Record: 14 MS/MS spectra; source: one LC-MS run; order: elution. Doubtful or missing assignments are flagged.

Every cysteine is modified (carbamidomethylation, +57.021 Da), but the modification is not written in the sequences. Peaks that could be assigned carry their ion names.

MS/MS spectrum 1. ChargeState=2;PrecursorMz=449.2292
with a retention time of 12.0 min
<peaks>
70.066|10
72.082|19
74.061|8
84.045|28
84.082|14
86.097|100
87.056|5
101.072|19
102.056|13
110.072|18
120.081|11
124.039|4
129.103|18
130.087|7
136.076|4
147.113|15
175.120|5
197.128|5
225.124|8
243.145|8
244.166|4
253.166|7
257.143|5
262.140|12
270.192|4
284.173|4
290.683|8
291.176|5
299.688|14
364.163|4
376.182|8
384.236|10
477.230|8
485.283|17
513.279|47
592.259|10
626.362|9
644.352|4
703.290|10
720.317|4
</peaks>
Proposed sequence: no peptide assigned

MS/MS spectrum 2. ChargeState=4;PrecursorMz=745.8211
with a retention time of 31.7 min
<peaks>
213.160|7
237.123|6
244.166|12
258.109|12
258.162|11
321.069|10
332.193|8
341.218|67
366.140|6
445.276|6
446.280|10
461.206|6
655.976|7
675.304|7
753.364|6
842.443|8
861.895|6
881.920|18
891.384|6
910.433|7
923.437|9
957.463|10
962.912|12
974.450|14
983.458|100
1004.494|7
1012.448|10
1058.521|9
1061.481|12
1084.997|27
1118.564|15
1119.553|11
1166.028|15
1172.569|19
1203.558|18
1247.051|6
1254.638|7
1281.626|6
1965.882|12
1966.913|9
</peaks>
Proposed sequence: no confident match

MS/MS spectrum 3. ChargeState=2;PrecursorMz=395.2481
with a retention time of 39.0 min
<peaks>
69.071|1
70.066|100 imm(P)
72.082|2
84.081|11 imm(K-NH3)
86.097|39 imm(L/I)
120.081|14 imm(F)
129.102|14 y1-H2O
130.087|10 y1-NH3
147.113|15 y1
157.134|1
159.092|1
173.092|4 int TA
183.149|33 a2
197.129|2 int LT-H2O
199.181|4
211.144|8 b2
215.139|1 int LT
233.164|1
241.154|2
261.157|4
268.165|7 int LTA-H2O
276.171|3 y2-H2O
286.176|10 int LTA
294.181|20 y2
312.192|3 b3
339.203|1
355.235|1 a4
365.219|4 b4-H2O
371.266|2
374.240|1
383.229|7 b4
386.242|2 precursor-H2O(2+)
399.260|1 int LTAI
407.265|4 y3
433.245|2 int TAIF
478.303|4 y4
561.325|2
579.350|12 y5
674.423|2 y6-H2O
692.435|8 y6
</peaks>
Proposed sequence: PLTAIFK (prob. 0.90)

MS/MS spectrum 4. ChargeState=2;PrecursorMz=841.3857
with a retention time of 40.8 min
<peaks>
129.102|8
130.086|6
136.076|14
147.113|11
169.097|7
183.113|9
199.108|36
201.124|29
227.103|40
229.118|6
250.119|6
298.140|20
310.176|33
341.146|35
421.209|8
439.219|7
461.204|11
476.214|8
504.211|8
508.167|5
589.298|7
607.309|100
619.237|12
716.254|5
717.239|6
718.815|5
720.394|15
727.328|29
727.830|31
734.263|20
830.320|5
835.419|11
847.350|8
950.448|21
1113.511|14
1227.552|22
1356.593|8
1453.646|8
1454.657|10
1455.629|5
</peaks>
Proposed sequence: unidentified

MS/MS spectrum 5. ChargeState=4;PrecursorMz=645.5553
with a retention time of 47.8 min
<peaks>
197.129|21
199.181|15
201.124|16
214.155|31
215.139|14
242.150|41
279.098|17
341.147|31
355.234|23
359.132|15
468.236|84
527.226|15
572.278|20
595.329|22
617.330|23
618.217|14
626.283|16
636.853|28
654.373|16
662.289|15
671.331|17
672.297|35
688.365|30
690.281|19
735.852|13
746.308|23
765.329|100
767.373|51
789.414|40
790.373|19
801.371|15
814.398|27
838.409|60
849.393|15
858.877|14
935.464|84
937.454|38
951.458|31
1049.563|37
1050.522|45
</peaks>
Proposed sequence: not identified

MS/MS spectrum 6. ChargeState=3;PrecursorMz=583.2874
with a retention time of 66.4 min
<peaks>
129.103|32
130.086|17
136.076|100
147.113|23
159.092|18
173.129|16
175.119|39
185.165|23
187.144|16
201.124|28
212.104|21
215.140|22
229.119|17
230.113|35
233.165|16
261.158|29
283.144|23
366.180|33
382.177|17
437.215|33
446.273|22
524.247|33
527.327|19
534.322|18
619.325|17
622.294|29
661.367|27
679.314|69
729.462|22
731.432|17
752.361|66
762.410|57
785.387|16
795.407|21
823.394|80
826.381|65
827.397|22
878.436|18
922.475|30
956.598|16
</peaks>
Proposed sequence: unknown

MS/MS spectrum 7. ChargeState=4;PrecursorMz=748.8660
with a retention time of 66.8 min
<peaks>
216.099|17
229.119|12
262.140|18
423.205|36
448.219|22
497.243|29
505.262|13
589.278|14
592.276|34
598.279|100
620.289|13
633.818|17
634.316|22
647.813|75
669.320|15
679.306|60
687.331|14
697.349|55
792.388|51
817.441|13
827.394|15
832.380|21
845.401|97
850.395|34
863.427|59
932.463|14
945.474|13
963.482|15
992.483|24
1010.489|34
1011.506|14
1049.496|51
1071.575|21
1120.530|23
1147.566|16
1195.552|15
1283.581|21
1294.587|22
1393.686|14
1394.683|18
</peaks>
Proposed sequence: not identified
Some peaks fit a peptide that may have been co-isolated: QDSTALAYLYAGFPQDTAEGK/3 at m/z 749.36, with y5 at 505.262, y6 at 620.289, b7 at 687.331, y8 at 845.401, b8 at 850.395, b9 at 963.482, y10 at 1049.496, y11 at 1120.530

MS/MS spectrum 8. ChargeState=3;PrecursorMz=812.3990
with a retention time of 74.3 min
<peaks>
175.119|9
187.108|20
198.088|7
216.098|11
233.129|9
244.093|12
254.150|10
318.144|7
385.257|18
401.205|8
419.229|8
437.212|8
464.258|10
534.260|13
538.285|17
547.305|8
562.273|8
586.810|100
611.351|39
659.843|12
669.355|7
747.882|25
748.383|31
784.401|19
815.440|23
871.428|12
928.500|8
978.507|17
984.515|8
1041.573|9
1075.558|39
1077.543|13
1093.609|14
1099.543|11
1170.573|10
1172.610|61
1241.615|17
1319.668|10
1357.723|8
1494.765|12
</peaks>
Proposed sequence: unassigned
Some peaks fit a peptide that may have been co-isolated: QDPLVAHLALYDVVNTPGVAADLSHIDSNAK/4 at m/z 811.68, with b2 at 244.093, y8 at 871.428, y9 at 984.515, y10 at 1099.543, y11 at 1170.573, y12 at 1241.615

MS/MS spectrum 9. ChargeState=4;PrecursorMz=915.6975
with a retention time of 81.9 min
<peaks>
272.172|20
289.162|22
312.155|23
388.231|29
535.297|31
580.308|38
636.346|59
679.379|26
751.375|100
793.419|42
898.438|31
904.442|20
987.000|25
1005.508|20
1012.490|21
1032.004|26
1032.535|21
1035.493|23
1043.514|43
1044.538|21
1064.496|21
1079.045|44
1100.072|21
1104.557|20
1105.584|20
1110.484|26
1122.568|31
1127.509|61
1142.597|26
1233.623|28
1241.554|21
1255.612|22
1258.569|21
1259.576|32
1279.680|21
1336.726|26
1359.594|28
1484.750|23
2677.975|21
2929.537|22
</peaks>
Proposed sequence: unknown

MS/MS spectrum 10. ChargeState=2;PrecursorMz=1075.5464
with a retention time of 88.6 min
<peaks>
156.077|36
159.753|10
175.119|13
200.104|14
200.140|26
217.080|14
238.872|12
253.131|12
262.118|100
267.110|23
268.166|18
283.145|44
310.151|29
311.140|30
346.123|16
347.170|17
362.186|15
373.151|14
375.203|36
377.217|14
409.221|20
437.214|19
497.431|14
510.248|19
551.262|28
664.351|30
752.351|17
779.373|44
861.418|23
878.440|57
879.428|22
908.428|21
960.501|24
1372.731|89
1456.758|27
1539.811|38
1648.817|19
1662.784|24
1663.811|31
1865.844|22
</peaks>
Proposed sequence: none found

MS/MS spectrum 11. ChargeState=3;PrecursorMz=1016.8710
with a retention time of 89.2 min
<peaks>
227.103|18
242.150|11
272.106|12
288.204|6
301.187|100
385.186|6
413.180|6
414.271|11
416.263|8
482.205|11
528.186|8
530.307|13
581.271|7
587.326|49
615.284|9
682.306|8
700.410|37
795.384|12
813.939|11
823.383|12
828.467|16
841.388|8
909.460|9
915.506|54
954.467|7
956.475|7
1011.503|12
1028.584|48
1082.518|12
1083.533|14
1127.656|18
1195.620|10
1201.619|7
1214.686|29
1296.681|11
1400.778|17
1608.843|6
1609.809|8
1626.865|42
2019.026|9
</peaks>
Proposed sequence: unassigned

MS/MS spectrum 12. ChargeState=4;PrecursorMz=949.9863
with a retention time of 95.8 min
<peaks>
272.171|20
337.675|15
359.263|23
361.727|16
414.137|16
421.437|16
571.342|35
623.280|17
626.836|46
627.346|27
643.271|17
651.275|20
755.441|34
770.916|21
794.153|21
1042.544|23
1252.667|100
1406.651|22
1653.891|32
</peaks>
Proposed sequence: none found

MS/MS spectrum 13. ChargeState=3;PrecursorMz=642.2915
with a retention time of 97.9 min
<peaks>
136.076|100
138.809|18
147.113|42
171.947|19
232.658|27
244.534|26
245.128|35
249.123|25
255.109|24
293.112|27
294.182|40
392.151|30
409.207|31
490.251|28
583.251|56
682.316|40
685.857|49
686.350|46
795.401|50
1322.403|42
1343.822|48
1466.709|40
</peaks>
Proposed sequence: no confident match

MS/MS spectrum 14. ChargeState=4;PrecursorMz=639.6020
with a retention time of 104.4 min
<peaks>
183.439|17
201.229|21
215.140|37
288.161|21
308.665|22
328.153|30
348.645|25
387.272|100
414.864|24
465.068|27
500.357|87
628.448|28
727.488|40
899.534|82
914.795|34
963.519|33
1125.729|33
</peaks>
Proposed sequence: unassigned

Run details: The runs appear to be proteomic (1 µg total) injections of what may be sand samples, possibly extracted with acetic acid. They fall into two groups (e1 and e2) with three runs each. Proteolysis was carried out with trypsin. MS/MS fragmentation: HCD.